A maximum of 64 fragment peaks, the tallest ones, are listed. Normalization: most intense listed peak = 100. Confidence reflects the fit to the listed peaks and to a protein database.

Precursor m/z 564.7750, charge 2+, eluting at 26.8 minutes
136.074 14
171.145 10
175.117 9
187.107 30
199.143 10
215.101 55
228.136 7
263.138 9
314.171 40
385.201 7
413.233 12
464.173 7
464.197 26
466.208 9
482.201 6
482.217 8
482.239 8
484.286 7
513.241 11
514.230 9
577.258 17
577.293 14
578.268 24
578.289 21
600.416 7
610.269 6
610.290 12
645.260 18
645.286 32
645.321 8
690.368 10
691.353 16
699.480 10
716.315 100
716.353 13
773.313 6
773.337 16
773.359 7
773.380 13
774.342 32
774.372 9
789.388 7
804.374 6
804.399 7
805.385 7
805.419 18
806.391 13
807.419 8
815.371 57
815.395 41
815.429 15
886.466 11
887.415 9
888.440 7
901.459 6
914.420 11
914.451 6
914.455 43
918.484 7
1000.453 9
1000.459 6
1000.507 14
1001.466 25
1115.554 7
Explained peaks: y1 +R at 175.117, y3 +FC[+57.0215] at 482.217, y4 +Y at 645.286, y5 +A at 716.315, y6 +V at 815.395, y7 +V at 914.455, b2 +DV at 215.101, b3 +V at 314.171, b4 +V at 413.233, b5 +A at 484.286, a2 at 187.107, immonium Y at 136.074
Top hit: DVVVAYFC[+57.0215]R 0.99
Mods: carbamidomethylation on C8

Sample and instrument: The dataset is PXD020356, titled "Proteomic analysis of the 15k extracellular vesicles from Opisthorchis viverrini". Species: Opisthorchis viverrini. Recorded for this sample: material: extracellular vesicles pelleting at 15,000 g (microvesicles); extract: EV cargo (luminal) proteins. The peptides come from proteins digested with trypsin. Acquired on TripleTOF 6600.